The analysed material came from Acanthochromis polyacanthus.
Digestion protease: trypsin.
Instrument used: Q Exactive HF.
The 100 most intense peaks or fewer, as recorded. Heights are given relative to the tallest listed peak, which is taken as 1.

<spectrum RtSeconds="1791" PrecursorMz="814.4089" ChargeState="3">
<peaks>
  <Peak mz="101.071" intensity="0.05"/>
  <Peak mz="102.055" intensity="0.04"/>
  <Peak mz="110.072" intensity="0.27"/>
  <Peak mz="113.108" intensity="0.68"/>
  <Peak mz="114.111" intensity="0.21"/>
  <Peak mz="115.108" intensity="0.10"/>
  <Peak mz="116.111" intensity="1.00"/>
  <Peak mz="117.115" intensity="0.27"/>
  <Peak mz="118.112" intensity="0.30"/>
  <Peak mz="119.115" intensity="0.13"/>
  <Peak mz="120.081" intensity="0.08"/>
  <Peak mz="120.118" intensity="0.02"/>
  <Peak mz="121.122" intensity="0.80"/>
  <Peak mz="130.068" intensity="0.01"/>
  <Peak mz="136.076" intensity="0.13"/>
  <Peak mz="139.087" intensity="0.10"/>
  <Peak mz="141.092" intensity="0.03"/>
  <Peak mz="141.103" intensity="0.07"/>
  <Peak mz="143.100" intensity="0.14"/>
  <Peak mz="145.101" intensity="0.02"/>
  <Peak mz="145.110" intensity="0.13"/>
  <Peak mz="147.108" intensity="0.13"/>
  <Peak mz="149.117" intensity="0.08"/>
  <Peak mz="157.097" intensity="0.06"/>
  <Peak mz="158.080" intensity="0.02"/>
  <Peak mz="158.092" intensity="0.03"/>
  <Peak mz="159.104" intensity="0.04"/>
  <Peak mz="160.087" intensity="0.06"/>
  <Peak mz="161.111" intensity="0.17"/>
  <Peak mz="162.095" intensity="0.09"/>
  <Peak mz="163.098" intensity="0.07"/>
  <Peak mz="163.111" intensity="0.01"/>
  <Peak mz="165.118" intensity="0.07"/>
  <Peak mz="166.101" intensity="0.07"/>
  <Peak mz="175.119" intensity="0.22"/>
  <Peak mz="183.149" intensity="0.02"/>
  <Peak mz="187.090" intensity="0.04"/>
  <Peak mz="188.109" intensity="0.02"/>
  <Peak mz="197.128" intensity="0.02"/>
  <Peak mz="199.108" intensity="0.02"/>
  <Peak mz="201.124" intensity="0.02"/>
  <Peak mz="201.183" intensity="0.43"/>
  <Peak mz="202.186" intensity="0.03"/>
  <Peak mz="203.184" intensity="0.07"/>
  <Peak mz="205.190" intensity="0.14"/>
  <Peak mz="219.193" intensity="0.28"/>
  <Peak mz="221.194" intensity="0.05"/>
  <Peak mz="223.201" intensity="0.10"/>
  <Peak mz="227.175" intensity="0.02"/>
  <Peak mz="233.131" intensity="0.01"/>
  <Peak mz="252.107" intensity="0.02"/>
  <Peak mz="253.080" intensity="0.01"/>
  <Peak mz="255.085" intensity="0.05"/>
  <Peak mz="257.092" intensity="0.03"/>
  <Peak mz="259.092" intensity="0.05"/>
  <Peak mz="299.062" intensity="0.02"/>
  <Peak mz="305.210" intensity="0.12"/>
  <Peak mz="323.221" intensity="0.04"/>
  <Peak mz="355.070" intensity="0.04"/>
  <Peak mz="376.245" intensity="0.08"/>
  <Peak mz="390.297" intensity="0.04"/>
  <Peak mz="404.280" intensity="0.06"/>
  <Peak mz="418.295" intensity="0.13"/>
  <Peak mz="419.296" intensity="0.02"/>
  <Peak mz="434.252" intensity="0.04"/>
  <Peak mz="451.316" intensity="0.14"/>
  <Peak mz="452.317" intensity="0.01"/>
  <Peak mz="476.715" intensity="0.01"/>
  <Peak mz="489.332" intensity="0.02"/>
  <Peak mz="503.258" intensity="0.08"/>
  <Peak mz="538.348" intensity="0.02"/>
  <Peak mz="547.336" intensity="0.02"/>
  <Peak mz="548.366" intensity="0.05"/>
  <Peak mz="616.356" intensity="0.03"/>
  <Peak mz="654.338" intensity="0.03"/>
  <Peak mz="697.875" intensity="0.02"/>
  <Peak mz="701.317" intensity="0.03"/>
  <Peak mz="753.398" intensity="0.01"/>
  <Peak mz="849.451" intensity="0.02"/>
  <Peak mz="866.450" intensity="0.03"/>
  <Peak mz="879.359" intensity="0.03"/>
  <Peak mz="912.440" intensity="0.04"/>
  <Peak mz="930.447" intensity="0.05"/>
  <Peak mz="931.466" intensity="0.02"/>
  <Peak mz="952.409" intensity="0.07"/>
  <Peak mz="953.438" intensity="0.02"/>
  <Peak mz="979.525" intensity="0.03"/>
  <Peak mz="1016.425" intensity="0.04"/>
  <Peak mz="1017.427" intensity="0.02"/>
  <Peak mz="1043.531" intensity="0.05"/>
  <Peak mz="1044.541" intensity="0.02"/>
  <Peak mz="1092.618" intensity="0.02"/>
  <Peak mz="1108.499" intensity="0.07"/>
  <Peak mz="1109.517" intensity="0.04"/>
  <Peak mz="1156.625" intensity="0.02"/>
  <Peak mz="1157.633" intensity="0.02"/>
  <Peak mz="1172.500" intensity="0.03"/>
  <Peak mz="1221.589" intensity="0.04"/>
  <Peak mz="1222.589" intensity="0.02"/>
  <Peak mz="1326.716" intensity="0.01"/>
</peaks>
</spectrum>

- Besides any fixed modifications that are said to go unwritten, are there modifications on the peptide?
  Yes, this peptide carries an iTRAQ 8-plex tag on the N-terminus, oxidation on M2 and oxidation on M13.

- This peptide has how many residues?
  Number of residues: 18.

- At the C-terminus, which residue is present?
  Residue: arginine (R).

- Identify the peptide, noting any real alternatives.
  [iTRAQ8plex]-IM[Oxidation]DYSLLLGVHNM[Oxidation]DQAER (confident)

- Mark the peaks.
  101.071 [imm(Q)] | 102.055 [imm(E)] | 110.072 [imm(H)] | 113.108 [reporter] | 114.111 [reporter] | 115.108 [reporter] | 116.111 [reporter] | 117.115 [reporter] | 118.112 [reporter] | 119.115 [reporter] | 120.118 [reporter] | 121.122 [reporter] | 136.076 [imm(Y)] | 158.092 [y1-NH3] | 175.119 [y1] | 305.210 [whole tag] | 390.297 [a1] | 418.295 [b1] | 419.296 [b1 M+1] | 503.258 [y4] | 616.356 [b3-CH4SO] | 701.317 [y6-CH4SO] | 866.450 [b5-CH4SO] | 879.359 [y7] | 912.440 [b5-H2O] | 930.447 [b5] | 1016.425 [y8] | 1017.427 [y8 M+1] | 1043.531 [b6] | 1044.541 [b6 M+1] | 1092.618 [b7-CH4SO] | 1156.625 [b7] | 1157.633 [b7 M+1] | 1172.500 [y10] | 1221.589 [y11-CH4SO] | 1222.589 [y11-CH4SO M+1] | 1326.716 [b9]

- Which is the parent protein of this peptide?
  Phosphatidylinositol-4-phosphate 5-kinase, type I, gamma a (A0A3Q1GY74), residues 323 to 340 (other genes whose proteins hold it: 1).

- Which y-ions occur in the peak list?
  y1, y4, y7, y8 and y10.

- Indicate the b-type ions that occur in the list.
  b1, b5, b6, b7 and b9.

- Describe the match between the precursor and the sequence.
  Calculation gives m/z 814.4084, hence an error of +0.6 ppm.